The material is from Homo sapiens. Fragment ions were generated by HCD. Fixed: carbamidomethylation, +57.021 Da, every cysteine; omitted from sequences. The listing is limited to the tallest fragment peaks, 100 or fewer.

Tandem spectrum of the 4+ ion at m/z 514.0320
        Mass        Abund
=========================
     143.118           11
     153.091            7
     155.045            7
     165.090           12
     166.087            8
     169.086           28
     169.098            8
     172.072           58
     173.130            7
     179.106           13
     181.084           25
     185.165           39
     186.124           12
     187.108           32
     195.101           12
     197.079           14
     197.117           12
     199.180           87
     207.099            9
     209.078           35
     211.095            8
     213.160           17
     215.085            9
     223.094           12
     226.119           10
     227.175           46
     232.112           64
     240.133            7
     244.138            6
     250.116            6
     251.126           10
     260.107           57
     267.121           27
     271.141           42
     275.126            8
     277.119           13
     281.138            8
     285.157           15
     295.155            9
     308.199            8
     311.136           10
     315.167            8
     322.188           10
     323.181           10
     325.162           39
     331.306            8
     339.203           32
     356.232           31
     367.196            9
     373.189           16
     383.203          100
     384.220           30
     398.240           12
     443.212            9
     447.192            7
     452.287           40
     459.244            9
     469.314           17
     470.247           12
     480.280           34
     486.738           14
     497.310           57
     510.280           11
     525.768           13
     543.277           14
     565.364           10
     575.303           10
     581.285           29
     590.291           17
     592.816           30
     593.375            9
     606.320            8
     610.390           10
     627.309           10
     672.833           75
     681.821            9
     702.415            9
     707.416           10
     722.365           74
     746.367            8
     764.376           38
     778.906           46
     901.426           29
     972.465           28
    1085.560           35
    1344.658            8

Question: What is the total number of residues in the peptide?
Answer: Number of residues: 18.

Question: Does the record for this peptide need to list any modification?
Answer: None to report.

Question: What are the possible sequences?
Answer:
1. LLGNVLVCVLAHHFGKEF (very strong, 99%)

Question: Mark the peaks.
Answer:
mz,ion
166.087,y1
199.180,a2
227.175,b2
232.112,y4-NH3^2+
271.141,internal GNV
277.119,y2-H2O
285.157,internal LGN
315.167,internal GKE
322.188,internal LAH
373.189,internal LVC
398.240,b4
459.244,internal LAHH
469.314,a5
470.247,internal HFGK
480.280,b5-NH3
486.738,y8^2+
497.310,b5
543.277,y9^2+
592.816,y10^2+
593.375,b6-NH3
610.390,b6
627.309,y5
672.833,y11^2+
722.365,y12^2+
746.367,y6-H2O
764.376,y6
778.906,y13^2+
901.426,y7
972.465,y8
1085.560,y9
1344.658,y11

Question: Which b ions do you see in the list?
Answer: b2, b4, b5 and b6.

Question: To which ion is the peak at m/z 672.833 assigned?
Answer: The ion y11^2+ accounts for m/z 672.833: the last 11 residues (CVLAHHFGKEF), charge 2+.

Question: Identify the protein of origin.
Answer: Hemoglobin subunit beta (HBB, P68871), residues 106 to 123.

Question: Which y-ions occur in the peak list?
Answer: y1, y5, y6, y7, y8, y9, y10, y11, y12 and y13.